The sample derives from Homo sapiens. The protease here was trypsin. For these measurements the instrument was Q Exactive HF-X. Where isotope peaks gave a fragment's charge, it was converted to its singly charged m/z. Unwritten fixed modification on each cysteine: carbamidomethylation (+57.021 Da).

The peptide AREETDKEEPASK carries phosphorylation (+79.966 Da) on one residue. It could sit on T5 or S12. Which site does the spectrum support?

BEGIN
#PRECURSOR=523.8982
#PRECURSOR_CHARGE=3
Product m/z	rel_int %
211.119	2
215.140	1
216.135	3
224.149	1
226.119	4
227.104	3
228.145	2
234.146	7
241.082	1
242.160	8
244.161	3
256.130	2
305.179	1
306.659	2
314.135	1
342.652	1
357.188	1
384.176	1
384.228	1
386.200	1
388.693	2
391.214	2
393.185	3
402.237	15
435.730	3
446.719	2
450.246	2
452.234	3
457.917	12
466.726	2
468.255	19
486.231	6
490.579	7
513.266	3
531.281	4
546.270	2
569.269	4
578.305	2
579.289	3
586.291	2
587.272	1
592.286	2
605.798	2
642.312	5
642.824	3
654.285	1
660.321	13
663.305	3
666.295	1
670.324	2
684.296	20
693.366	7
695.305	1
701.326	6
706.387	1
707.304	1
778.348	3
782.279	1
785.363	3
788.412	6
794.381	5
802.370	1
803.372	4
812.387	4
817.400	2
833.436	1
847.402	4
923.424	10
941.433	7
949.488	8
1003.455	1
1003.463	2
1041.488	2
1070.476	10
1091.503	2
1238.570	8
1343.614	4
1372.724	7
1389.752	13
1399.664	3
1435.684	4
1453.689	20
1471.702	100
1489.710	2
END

The modification lies on T5, hence AREET[+79.9663]DKEEPASK. There is a fit between y2 at 234.146, y4 at 402.237 and y6 at 660.321 and T5, and none between y2 at 234.146, y4 at 402.237 and y6 at 660.321 and S12.

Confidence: 0.99
Interpreted peaks:
| m/z | ion |
|---|---|
| 211.119 | b2-17 |
| 216.135 | y2-18 |
| 228.145 | b2 |
| 234.146 | y2 |
| 256.130 | internal PAS |
| 305.179 | y3 |
| 342.652 | b6-98(2+) |
| 357.188 | b3 |
| 384.228 | y4-18 |
| 386.200 | y7-17(2+) |
| 402.237 | y4 |
| 486.231 | b4 |
| 513.266 | y5-18 |
| 531.281 | y5 |
| 569.269 | b5-98 |
| 642.312 | y6-18 |
| 660.321 | y6 |
| 663.305 | b12-98(2+) |
| 684.296 | b6-98 |
| 782.279 | b6 |
| 788.412 | y7 |
| 812.387 | b7-98 |
| 941.433 | b8-98 |
| 1070.476 | b9-98 |
| 1238.570 | b11-98 |